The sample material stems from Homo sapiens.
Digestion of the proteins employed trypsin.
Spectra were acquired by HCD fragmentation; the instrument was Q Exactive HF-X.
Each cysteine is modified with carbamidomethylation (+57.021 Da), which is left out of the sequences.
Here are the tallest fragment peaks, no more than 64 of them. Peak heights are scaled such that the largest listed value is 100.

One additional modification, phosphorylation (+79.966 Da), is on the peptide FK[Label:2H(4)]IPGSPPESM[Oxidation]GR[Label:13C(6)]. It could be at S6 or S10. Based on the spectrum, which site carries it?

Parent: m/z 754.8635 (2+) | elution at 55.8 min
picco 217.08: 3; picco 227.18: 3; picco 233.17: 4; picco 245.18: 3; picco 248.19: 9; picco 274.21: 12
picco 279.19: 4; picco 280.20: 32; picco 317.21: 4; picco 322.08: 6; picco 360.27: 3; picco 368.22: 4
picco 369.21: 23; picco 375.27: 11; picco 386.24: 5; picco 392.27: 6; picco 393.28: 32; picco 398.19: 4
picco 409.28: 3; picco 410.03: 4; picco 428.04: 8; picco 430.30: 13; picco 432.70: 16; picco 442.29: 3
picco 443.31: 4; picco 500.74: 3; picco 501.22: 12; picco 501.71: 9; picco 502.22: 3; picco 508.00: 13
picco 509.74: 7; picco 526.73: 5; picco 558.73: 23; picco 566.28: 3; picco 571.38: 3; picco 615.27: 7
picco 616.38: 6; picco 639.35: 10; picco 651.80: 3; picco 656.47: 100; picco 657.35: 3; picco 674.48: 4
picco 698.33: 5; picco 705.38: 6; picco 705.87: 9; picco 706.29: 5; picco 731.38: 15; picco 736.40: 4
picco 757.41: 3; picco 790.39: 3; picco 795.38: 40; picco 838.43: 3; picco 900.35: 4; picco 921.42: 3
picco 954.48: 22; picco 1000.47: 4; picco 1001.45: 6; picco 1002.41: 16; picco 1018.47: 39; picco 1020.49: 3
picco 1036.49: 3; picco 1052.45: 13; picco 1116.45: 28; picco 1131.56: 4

Ion(s) y7++ at 398.19, y6+ at 698.33 and y7+ at 795.38: match for S6, no match for S10. The modification sits at S6, so the peptide is FK[Label:2H(4)]IPGS[Phospho]PPESM[Oxidation]GR[Label:13C(6)].

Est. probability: 0.99
Fragment matches:
- internal ES, 217.08
- b2+, 280.20
- internal PGS[Phospho], 322.08
- b3-H2O+, 375.27
- b3+, 393.28
- y7++, 398.19
- y8-H3PO4++, 432.70
- y10-H3PO4++, 509.74
- y10-CH4SO++, 526.73
- y10++, 558.73
- y11-H3PO4++, 566.28
- y11++, 615.27
- b6-H3PO4+, 616.38
- y6+, 698.33
- y7-CH4SO+, 731.38
- y7+, 795.38
- y9-H3PO4+, 921.42
- y10-H3PO4+, 1018.47
- y10-CH4SO+, 1052.45
- y10+, 1116.45
- y11-H3PO4+, 1131.56